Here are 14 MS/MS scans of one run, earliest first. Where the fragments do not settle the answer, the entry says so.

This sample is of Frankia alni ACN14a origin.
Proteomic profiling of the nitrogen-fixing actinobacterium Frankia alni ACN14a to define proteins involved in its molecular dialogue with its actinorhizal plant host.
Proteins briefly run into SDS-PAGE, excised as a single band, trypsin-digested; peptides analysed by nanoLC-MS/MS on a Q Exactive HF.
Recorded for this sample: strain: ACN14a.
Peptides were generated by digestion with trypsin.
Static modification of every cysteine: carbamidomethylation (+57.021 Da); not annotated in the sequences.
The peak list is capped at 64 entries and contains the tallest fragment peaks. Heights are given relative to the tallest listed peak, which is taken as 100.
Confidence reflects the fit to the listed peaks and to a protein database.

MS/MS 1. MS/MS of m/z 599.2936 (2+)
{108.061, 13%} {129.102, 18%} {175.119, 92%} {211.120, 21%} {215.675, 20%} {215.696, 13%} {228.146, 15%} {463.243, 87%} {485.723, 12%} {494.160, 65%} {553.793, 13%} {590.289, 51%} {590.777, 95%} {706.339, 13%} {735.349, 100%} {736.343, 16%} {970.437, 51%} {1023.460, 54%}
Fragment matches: 175.12 y1, 463.24 y3, 706.34 y6, 970.44 y8, 485.72 y8(2+), 228.15 b2, 735.35 b7, 1023.46 b9, 211.12 b2-17, 590.29 p-18(2+), 590.78 p-17(2+)
Peptide call: ARYTGADCKR (prob. 0.90)
Share of listed intensity explained: 79% | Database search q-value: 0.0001 | Precursor neutral mass: 1196.573 Da | Order not fixed by the main ion series: A1-R2, Y3-T4, G5-D7, C8-K9

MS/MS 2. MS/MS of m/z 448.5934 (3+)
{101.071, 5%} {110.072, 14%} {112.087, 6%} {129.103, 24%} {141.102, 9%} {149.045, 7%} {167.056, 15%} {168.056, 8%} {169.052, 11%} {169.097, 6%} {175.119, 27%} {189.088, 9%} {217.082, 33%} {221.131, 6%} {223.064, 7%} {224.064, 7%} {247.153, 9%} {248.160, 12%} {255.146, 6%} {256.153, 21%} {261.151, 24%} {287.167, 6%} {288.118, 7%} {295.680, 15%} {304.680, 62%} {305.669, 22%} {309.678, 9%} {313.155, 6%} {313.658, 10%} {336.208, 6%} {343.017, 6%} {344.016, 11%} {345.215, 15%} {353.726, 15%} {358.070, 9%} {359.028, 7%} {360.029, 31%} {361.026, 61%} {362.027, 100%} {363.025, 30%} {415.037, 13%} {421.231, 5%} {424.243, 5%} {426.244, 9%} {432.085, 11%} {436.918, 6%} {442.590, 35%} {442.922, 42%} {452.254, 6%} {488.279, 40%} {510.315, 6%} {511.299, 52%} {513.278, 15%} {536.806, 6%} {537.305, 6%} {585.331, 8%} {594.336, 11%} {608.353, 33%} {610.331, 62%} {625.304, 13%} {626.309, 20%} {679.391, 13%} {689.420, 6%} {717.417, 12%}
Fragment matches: 175.12 y1, 452.25 y7(2+), 608.35 y10(2+), 221.13 b4(2+), 585.33 b10(2+), 101.07 a1, 442.59 p-18(3+), 442.92 p-17(3+), 112.09 imm(R-17)
Peptide call: QRGVPFQLRSR (prob. 0.85)
Share of listed intensity explained: 15% | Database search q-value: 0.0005 | Precursor neutral mass: 1342.758 Da | Order not fixed by the main ion series: R2-V4, P5-S10

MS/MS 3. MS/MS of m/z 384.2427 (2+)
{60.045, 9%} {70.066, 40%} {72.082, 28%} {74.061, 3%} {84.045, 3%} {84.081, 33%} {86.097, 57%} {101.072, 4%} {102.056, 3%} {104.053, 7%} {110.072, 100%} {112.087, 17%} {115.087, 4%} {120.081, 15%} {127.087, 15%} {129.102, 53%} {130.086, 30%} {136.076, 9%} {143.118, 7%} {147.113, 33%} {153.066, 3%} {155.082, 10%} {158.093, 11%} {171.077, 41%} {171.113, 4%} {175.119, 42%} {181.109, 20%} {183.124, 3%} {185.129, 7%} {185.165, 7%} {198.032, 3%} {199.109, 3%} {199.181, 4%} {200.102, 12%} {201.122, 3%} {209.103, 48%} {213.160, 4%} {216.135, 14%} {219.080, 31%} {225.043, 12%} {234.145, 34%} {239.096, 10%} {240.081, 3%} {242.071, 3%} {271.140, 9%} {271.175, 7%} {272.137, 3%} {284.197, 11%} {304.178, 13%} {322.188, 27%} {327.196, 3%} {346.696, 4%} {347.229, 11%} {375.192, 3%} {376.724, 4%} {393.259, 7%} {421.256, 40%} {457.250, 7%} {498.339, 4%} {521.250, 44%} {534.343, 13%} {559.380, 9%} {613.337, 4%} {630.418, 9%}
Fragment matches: 147.11 y1, 234.15 y2, 347.23 y3, 559.38 y5, 630.42 y6, 209.10 b2, 322.19 b3, 421.26 b4, 534.34 b5, 129.10 y1-18, 130.09 y1-17, 216.14 y2-18, 304.18 b3-18, 181.11 a2, 393.26 a4, 185.13 int(AL), 185.17 int(LV-28), 201.12 int(LS), 213.16 int(LV), 284.20 int(ALV), 60.05 imm(S), 72.08 imm(V), 84.08 imm(K-17), 86.10 imm(L/I), 110.07 imm(H)
Peptide call: HALVLSK (prob. 0.99)
Share of listed intensity explained: 60% | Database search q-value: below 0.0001 | Precursor neutral mass: 766.471 Da | Order not fixed by the main ion series: none

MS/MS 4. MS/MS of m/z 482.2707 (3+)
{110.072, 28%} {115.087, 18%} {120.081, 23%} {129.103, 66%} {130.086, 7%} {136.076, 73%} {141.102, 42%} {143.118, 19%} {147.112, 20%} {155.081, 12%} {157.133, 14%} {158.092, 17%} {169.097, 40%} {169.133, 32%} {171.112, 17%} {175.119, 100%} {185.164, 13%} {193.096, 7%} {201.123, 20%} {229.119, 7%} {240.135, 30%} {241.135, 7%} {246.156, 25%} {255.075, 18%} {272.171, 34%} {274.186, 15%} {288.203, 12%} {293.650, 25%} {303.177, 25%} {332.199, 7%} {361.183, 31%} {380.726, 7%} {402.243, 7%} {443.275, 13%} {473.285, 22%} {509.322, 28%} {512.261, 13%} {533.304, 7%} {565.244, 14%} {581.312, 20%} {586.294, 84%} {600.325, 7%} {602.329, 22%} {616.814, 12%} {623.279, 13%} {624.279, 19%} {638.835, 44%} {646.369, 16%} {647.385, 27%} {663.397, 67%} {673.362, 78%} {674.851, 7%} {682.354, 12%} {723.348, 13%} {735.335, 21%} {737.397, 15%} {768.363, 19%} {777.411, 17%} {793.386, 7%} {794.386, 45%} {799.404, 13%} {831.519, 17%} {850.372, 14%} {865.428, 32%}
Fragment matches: 175.12 y1, 303.18 y3, 586.29 y6, 293.65 y6(2+), 509.32 b5, 663.40 b7, 332.20 b7(2+), 380.73 b8(2+), 158.09 y1-17, 246.16 b5-18(2+), 646.37 b7-17, 240.14 int(APA), 241.14 int(APA) isotope
Peptide call: LRAPAPGPVPADAGR (prob. 0.90)
Share of listed intensity explained: 28% | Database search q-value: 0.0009 | Precursor neutral mass: 1443.790 Da | Order not fixed by the main ion series: L1-A5, P6-G7, P10-D12, A13-G14

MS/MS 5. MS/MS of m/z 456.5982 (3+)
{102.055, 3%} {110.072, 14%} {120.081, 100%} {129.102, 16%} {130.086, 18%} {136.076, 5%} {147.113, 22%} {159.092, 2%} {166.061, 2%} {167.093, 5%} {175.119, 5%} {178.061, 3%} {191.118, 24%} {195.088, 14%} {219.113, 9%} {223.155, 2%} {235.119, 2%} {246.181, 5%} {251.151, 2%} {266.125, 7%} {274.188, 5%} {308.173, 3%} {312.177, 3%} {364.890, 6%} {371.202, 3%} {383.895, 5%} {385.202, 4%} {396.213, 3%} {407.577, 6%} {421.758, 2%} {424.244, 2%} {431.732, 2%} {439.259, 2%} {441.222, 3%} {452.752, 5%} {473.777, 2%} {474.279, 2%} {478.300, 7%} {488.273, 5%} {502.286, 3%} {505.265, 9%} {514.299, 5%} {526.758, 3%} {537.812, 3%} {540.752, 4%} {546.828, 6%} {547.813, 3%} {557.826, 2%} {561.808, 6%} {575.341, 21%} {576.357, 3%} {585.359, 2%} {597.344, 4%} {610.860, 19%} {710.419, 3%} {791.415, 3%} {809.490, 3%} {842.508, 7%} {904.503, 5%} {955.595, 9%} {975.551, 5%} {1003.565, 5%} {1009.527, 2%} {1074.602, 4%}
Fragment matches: 147.11 y1, 246.18 y2, 585.36 y5, 842.51 y7, 421.76 y7(2+), 955.60 y8, 478.30 y8(2+), 546.83 y9(2+), 364.89 y9(3+), 575.34 y10(2+), 383.90 y10(3+), 610.86 y11(2+), 407.58 y11(3+), 219.11 b2, 1009.53 b9, 505.27 b9(2+), 561.81 b10(2+), 129.10 y1-18, 130.09 y1-17, 431.73 b8-18(2+), 191.12 a2, 167.09 int(GH-28), 195.09 int(GH), 223.16 int(HL-28), 251.15 int(HL), 266.13 int(AGH), 308.17 int(GHL), 102.06 imm(E), 110.07 imm(H), 120.08 imm(F)
Peptide call: FAGHLTRPELVK (prob. 0.99)
Share of listed intensity explained: 75% | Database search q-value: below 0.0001 | Precursor neutral mass: 1366.773 Da | Order not fixed by the main ion series: T6-R7, P8-E9

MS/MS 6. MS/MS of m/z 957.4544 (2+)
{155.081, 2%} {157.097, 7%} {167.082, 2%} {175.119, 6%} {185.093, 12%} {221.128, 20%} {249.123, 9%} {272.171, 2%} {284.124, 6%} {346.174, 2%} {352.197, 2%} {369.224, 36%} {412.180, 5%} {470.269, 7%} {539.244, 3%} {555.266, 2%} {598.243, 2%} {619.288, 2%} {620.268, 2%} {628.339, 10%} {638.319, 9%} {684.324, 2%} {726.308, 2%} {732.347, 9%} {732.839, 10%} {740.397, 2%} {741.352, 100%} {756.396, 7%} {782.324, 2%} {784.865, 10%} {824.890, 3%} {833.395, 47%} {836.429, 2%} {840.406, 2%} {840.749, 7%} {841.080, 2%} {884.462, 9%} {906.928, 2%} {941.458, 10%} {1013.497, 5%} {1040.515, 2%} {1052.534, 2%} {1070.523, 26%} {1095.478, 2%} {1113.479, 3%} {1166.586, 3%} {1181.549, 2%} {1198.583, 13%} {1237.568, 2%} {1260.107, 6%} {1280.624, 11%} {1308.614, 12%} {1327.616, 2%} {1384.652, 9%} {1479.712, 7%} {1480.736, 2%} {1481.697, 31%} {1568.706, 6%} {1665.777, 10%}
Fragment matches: 175.12 y1, 272.17 y2, 369.22 y3, 470.27 y4, 628.34 y6, 756.40 y7, 884.46 y8, 1013.50 y9, 1070.52 y10, 1198.58 y11, 1327.62 y12, 1384.65 y13, 1481.70 y14, 741.35 y14(2+), 1568.71 y15, 784.87 y15(2+), 1665.78 y16, 833.40 y16(2+), 906.93 y17(2+), 249.12 b2, 346.17 b3, 352.20 y3-17, 1181.55 y11-17, 732.35 y14-18(2+), 732.84 y14-17(2+), 824.89 y16-17(2+), 221.13 a2, 155.08 int(PG), 157.10 int(PS-28), 167.08 int(PS-18), 185.09 int(PS), 284.12 int(PGE), 412.18 int(PGEQ), 598.24 int(PGEQGE)
Peptide call: TFPSPGEQGEQQGTTPPR (prob. 0.99)
Share of listed intensity explained: 81% | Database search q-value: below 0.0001 | Precursor neutral mass: 1912.894 Da | Order not fixed by the main ion series: G13-T14

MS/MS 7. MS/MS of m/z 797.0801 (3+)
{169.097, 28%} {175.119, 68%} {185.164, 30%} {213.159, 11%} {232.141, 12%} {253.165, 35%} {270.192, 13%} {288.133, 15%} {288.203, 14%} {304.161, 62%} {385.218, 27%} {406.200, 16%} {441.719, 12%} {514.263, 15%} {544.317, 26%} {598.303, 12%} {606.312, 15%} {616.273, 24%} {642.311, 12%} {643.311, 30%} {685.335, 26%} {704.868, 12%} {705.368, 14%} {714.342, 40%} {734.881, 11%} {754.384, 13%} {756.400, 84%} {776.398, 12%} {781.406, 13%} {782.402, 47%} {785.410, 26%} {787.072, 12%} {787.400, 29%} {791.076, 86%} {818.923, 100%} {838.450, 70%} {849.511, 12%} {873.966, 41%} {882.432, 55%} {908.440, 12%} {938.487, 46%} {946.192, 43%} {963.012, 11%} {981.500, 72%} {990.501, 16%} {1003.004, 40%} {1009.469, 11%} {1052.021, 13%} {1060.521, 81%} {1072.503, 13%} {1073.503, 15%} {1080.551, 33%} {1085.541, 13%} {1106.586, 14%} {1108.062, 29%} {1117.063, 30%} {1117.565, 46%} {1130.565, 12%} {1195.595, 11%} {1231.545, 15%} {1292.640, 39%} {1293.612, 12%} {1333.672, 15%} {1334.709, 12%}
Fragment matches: 175.12 y1, 704.87 y15(2+), 838.45 y18(2+), 873.97 y19(2+), 938.49 y20(2+), 1003.00 y21(2+), 1060.52 y22(2+), 270.19 b2, 385.22 b3, 514.26 b4, 643.31 b5, 714.34 b6, 406.20 b7(2+), 882.43 b8, 441.72 b8(2+), 981.50 b9, 1108.06 b23(2+), 990.50 y10-17, 1292.64 y14-17, 781.41 y17-17(2+), 1052.02 y22-17(2+), 253.17 b2-17, 791.08 p-18(3+), 169.10 int(AP), 705.37 y15(2+) isotope
Peptide call: IRDEEAPAVVGGSTGGSASGLFRR (prob. 0.90)
Share of listed intensity explained: 50% | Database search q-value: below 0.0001 | Precursor neutral mass: 2388.218 Da | Order not fixed by the main ion series: I1-R2, V10-R23

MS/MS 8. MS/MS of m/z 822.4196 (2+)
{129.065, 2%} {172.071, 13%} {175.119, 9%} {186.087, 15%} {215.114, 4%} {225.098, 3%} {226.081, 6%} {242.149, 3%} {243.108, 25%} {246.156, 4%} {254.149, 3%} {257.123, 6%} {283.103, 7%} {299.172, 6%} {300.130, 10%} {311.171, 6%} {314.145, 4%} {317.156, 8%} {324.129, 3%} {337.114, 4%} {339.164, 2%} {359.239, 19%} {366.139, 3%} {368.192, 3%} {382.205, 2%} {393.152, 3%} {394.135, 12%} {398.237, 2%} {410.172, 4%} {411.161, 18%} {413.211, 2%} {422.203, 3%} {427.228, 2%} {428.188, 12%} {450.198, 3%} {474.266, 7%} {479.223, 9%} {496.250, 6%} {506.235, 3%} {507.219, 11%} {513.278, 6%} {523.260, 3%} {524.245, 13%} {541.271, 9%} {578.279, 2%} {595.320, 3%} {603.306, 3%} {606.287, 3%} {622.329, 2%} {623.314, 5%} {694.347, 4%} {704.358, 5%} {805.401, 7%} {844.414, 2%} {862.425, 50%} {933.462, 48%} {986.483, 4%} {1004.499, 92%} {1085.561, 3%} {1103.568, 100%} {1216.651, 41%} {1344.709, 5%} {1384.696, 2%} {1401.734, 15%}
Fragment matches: 175.12 y1, 246.16 y2, 359.24 y3, 474.27 y4, 603.31 y5, 704.36 y6, 805.40 y7, 862.43 y8, 933.46 y9, 1004.50 y10, 1103.57 y11, 1216.65 y12, 1344.71 y13, 1401.73 y14, 172.07 b2, 243.11 b3, 300.13 b4, 428.19 b5, 541.27 b6, 844.41 y8-18, 986.48 y10-18, 1085.56 y11-18, 1384.70 y14-17, 225.10 b3-18, 226.08 b3-17, 283.10 b4-17, 411.16 b5-17, 523.26 b6-18, 524.25 b6-17, 622.33 b7-18, 623.31 b7-17, 694.35 b8-17, 215.11 a3, 513.28 a6, 129.07 int(GA), 186.09 int(GQ), 242.15 int(QI), 257.12 int(AGQ), 299.17 int(GQI), 314.15 int(GAGQ), 398.24 int(GQIV)
Peptide call: NGAGQIVAAGTTEDLAR (prob. 0.99)
Share of listed intensity explained: 86% | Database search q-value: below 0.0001 | Precursor neutral mass: 1642.825 Da | Order not fixed by the main ion series: N1-G2

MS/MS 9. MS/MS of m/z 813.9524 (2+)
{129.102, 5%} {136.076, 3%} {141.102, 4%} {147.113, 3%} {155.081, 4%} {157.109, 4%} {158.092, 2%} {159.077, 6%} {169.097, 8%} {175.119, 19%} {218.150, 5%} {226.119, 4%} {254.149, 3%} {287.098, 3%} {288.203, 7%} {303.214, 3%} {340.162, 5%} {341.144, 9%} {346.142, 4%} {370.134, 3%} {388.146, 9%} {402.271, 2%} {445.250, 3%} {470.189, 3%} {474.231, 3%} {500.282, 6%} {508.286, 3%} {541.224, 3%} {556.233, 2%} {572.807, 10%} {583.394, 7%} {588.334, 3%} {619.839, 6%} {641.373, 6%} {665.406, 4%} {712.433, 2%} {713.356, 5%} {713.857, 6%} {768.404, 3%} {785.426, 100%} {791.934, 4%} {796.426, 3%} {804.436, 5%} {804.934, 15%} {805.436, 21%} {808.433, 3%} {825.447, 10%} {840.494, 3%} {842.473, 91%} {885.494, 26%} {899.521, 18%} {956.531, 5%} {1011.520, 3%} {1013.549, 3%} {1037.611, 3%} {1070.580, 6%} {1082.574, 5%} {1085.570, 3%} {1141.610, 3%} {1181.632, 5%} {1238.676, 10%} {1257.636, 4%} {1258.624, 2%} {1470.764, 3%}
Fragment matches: 175.12 y1, 785.43 y9, 1470.76 y16, 842.47 b8, 157.11 y1-18, 158.09 y1-17, 768.40 y9-17, 619.84 y14-18(2+), 825.45 b8-17, 804.93 p-18(2+), 805.44 p-17(2+), 155.08 int(PG)
Peptide call: RLTLSGVDPGGIAGSAR (prob. 0.60)
Precursor neutral mass: 1625.890 Da
Likely interfering peptide: TGGGDPAGNPTLADAIAK (2+), giving 147.11 y1, 159.08 b2, 218.15 y2, 388.15 b5, 402.27 y4, 556.23 b7, 588.33 y6, 899.52 y9, 1070.58 y11, 1238.68 y13

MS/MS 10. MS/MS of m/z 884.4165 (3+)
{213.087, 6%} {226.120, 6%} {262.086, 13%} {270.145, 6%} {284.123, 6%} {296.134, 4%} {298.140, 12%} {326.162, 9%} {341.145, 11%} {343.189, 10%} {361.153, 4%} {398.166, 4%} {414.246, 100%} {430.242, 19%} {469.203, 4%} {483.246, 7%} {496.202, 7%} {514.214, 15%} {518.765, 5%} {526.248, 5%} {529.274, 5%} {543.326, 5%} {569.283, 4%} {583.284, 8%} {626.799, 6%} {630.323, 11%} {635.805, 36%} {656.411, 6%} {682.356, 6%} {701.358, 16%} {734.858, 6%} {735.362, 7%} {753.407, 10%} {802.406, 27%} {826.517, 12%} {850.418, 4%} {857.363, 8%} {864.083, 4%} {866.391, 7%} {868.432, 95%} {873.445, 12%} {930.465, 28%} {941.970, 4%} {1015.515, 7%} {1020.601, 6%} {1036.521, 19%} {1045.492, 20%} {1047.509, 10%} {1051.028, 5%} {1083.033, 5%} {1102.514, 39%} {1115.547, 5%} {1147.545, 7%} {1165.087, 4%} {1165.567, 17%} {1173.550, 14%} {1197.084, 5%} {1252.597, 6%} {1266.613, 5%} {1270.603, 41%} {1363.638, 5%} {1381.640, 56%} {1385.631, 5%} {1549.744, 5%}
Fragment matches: 414.25 y4, 529.27 y5, 630.32 y6, 701.36 y7, 802.41 y8, 873.45 y9, 930.47 y10, 1045.49 y11, 1102.51 y12, 1173.55 y13, 1270.60 y14, 635.81 y14(2+), 1385.63 y15, 343.19 b2, 569.28 b4, 753.41 b6, 868.43 b7, 483.25 b8(2+), 1036.52 b9, 518.77 b9(2+), 1165.57 b10, 583.28 b10(2+), 1266.61 b11, 1381.64 b12, 1252.60 y14-18, 626.80 y14-18(2+), 326.16 b2-17, 850.42 b7-18, 1147.55 b10-18, 1363.64 b12-18, 213.09 int(DP), 226.12 int(PAG), 284.12 int(ADP), 298.14 int(PAE), 341.15 int(DPAG), 398.17 int(PAGDG), 469.20 int(PAGDGA), 514.21 int(PAETD), 526.25 int(PELAD)
Peptide call: WRPELADPAETDPAGDGATATDPAAR (prob. 0.99)
Share of listed intensity explained: 81% | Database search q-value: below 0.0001 | Precursor neutral mass: 2650.228 Da | Order not fixed by the main ion series: W1-R2, P3-E4, L5-A6, P23-R26

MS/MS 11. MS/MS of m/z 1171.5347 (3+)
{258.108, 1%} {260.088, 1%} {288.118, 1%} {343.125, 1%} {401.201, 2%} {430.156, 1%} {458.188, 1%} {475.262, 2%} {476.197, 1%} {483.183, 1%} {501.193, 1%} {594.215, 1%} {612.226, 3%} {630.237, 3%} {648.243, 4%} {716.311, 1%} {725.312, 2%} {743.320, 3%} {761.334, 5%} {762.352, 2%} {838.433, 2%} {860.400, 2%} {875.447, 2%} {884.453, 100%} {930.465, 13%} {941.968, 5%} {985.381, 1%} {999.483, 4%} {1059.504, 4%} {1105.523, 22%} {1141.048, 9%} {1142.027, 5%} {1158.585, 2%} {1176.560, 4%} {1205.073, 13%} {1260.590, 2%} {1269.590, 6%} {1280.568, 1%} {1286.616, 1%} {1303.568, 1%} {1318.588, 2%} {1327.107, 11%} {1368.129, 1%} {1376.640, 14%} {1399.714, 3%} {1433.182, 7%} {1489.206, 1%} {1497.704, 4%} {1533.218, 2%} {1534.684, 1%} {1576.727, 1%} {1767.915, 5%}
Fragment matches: 475.26 y5, 930.47 y10, 1059.50 y11, 1158.59 y12, 1399.71 y14, 1767.92 y17, 884.45 y17(2+), 941.97 y18(2+), 999.48 y19(2+), 1105.52 y21(2+), 1141.05 y22(2+), 1176.56 y23(2+), 1205.07 y24(2+), 1269.59 y25(2+), 1327.11 y26(2+), 1376.64 y27(2+), 1433.18 y28(2+), 1497.70 y29(2+), 1533.22 y30(2+), 1576.73 y31(2+), 260.09 b3, 648.24 b7, 761.33 b8, 860.40 b9, 1303.57 b14, 875.45 y17-18(2+), 1260.59 y25-18(2+), 1318.59 y26-17(2+), 1368.13 y27-17(2+), 343.13 b4-18, 430.16 b5-18, 501.19 b6-18, 630.24 b7-18, 743.32 b8-18, 258.11 int(EGA), 288.12 int(SAE), 401.20 int(SAEI)
Peptide call: GDSTSAEIVDEGAAPDDDPRDLQVEPAGTETAAGR (prob. 0.99)
Share of listed intensity explained: 91% | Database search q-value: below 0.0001 | Precursor neutral mass: 3511.582 Da | Order not fixed by the main ion series: G1-S3, P15-D16, P19-D21, L22-Q23, P26-E30, T31-R35

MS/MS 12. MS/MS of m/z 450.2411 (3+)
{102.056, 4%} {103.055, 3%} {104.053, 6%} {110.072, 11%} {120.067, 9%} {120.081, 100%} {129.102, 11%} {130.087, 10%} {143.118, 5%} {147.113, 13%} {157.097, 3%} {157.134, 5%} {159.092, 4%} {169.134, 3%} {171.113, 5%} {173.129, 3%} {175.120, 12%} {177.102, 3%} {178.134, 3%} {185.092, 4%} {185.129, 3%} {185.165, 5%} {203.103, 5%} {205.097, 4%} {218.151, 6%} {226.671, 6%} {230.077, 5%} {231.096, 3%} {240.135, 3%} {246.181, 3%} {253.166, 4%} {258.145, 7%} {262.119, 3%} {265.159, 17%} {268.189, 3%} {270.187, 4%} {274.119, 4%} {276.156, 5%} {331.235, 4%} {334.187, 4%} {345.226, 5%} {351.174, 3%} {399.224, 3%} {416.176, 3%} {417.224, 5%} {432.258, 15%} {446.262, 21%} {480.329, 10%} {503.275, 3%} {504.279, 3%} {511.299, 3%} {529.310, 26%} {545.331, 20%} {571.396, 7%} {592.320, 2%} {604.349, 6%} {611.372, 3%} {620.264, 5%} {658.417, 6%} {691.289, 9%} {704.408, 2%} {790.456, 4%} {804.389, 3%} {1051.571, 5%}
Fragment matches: 147.11 y1, 276.16 y2, 446.26 y4, 545.33 y5, 658.42 y6, 416.18 b4, 620.26 b6, 804.39 b8, 129.10 y1-18, 130.09 y1-17, 258.15 y2-18, 399.22 int(VGLE), 102.06 imm(E), 120.08 imm(F)
Peptide call: DKGDFGAIVGLEK (prob. 0.99)
Share of listed intensity explained: 43% | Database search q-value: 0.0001 | Precursor neutral mass: 1347.701 Da | Order not fixed by the main ion series: D1-D4, F5-G6, G10-L11

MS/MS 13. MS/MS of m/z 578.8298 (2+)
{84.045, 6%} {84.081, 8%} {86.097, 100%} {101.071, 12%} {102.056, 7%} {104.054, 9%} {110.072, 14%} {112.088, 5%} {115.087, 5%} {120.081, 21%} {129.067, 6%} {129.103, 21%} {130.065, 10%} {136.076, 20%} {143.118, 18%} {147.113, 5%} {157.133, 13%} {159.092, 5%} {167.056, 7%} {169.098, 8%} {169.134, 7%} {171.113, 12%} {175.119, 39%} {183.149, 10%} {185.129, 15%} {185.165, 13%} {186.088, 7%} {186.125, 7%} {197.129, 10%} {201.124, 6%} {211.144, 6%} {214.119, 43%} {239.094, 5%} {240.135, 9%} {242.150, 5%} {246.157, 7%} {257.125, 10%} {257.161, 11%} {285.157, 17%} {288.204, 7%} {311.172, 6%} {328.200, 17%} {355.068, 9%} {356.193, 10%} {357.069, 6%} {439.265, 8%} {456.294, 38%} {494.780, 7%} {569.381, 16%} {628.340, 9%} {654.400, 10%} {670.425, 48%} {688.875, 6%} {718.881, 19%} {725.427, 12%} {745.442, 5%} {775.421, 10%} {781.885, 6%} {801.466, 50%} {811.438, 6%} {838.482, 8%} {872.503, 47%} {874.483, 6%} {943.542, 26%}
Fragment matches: 175.12 y1, 246.16 y2, 456.29 y4, 569.38 y5, 670.43 y6, 801.47 y7, 872.50 y8, 943.54 y9, 214.12 b3, 285.16 b4, 356.19 b5, 439.27 y4-17, 186.13 a3, 257.16 a4, 328.20 a5, 143.12 int(VA-28), 157.13 int(IA-28), 171.11 int(VA), 183.15 int(LP-28), 185.13 int(IA), 211.14 int(LP), 242.15 int(VAA), 86.10 imm(L/I), 104.05 imm(M), 112.09 imm(R-17)
Peptide call: GGVAAMTLPIAR (prob. 0.99)
Share of listed intensity explained: 62% | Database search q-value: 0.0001 | Precursor neutral mass: 1155.645 Da | Order not fixed by the main ion series: G1-V3, P9-I10

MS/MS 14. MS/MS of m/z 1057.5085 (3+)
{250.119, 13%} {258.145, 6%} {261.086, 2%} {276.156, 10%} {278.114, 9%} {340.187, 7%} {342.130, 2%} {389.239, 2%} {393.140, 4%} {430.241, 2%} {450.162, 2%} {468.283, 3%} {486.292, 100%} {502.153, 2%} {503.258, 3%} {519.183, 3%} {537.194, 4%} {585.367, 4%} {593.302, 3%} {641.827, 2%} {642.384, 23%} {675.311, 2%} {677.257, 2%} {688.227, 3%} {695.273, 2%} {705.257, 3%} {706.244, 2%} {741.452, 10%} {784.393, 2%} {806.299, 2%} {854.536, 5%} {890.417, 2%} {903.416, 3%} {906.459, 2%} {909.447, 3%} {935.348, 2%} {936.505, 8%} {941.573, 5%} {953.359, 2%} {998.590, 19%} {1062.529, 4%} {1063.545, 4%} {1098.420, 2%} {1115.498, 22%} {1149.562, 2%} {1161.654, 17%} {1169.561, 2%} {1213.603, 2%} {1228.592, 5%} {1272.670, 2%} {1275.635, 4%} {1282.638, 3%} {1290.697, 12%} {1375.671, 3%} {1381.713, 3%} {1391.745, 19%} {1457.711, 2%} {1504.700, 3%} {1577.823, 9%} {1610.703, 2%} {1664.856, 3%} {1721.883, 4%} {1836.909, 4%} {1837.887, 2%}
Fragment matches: 503.26 y5, 675.31 y7, 903.42 y9, 1115.50 y11, 1228.59 y12, 1375.67 y13, 1504.70 y14, 909.45 b9, 1169.56 b11, 1282.64 b12, 641.83 b12(2+), 1381.71 b13, 784.39 b15(2+)
Peptide call: IGTVDQHSAPYLVGEVEFLPDEVGDAEGAR (prob. 0.90)
Share of listed intensity explained: 13% | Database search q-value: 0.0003 | Precursor neutral mass: 3169.504 Da | Order not fixed by the main ion series: I1-A9, P10-Y11, G14-E15, P20-D21, E22-V23, G24-D25, A26-R30
Likely interfering peptide: NYDGSWTEYGSLVGVPIEK (2+), giving 276.16 y2, 278.11 b2, 389.24 y3, 393.14 b3, 450.16 b4, 486.29 y4, 537.19 b5, 642.38 y6, 741.45 y7, 854.54 y8, 941.57 y9, 998.59 y10, 1161.65 y11, 1290.70 y12, 1391.75 y13, 1577.82 y14, 1664.86 y15, 1721.88 y16, 1836.91 y17